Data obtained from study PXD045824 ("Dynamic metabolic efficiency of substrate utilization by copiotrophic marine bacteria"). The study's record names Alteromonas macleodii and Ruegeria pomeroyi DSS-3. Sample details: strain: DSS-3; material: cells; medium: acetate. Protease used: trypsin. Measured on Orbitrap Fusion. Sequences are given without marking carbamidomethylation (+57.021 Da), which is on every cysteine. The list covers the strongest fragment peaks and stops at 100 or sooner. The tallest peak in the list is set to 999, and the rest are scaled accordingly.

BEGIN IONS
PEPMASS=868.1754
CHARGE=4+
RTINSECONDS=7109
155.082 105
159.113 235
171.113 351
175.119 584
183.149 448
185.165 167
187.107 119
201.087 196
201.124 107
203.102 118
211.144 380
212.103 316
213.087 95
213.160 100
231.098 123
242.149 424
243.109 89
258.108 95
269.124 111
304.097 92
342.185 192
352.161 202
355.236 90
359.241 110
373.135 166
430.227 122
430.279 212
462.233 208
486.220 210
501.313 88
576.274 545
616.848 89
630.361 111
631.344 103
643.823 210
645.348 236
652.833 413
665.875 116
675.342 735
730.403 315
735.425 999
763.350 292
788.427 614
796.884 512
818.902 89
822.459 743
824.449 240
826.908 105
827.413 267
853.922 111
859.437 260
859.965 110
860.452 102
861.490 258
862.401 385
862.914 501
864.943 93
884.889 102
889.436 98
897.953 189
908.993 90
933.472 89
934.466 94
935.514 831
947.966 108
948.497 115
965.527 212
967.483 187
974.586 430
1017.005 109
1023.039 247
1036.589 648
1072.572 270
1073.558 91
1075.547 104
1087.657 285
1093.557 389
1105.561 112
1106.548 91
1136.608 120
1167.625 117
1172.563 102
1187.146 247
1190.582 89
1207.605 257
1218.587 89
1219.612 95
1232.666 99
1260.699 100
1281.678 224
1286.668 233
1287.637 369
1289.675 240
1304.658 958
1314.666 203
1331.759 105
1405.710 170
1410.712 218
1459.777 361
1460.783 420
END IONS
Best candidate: SVKDIKEQDVFMGDMPLMTPNGTFIVNGTER (0.99)
Mods: none; Chemical formula: C150H241N39O49S3; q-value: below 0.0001; Taxon: Ruegeria pomeroyi; Residues the ladder does not order: S1-V2, K3-D4, I5-F11, M12-D14, P16-M18, G22-F24, G28-E30
Assigned peaks: 159.113 = a2, 175.119 = y1, 187.107 = b2, 269.124 = int(PNG), 304.097 = int(MGD), 342.185 = int(MPL), 373.135 = int(EQD), 430.227 = b4, 462.233 = y4, 576.274 = y5, 643.823 = y12-H2O 2+, 652.833 = y12 2+, 675.342 = y6, 788.427 = y7, 796.884 = b14 2+, 862.401 = b15 2+, 864.943 = y16-H2O 2+, 1075.547 = y10-H2O, 1093.557 = y10, 1190.582 = y11-NH3, 1207.605 = y11, 1287.637 = y12-NH3, 1289.675 = b11, 1304.658 = y12, 1405.710 = y13
Looks chimeric with: AVALGAQHILLGDAEIVAAGGQENMTLSPHAAALR (4+), giving 171.113 = b2, 242.149 = b3, 355.236 = b4, 359.241 = y3, 430.279 = y4, 501.313 = y5, 735.425 = y7, 822.459 = y8, 861.490 = b9, 1036.589 = y10, 1087.657 = b11, 1167.625 = y11, 1281.678 = y12, 1410.712 = y13